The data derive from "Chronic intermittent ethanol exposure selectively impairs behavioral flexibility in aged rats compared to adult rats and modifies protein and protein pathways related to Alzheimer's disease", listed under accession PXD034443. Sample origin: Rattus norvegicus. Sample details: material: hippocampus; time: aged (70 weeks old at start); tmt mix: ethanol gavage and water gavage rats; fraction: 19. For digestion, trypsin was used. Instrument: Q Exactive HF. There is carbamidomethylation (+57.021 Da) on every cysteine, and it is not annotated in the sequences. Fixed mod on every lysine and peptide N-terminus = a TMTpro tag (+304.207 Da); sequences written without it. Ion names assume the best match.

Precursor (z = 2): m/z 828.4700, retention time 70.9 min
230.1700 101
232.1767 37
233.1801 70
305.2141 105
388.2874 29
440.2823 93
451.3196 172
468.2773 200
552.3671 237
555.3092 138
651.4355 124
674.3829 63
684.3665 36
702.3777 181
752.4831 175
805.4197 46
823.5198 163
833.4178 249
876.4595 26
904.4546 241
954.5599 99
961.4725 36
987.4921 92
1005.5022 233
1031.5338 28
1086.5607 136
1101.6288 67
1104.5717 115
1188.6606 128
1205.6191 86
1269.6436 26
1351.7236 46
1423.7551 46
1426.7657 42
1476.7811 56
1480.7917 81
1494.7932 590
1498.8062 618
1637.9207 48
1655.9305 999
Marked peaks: 451.3196 (y1 +K), 552.3671 (y2 +T), 651.4355 (y3 +V), 752.4831 (y4 +T), 823.5198 (y5 +A), 954.5599 (y6 +M), 1101.6288 (y7 +F), 1188.6606 (y8 +S), 468.2773 (b1 +Y), 555.3092 (b2 +S), 702.3777 (b3 +F), 833.4178 (b4 +M), 904.4546 (b5 +A), 1005.5022 (b6 +T), 1104.5717 (b7 +V), 1205.6191 (b8 +T), 684.3665 (b3-H2O), 987.4921 (b6-H2O), 1086.5607 (b7-H2O), 440.2823 (a1), 674.3829 (a3), 805.4197 (a4), 876.4595 (a5), 1655.9305 (precursor), 305.2141 (intact tag)
Best match: YSFMATVTK
Match confidence: 0.99
Mods: only the fixed ones
Formula: C64[13C]14H124N12[15N]4O20S
Intensity explained: 69%
Backbone bonds with an ion: 8 of 8
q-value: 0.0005
From protein: Adenosylhomocysteinase-like 1 (Ahcyl1, A0A8L2UQN5)
Protein's organism: Rattus norvegicus
Residues the ladder does not order: none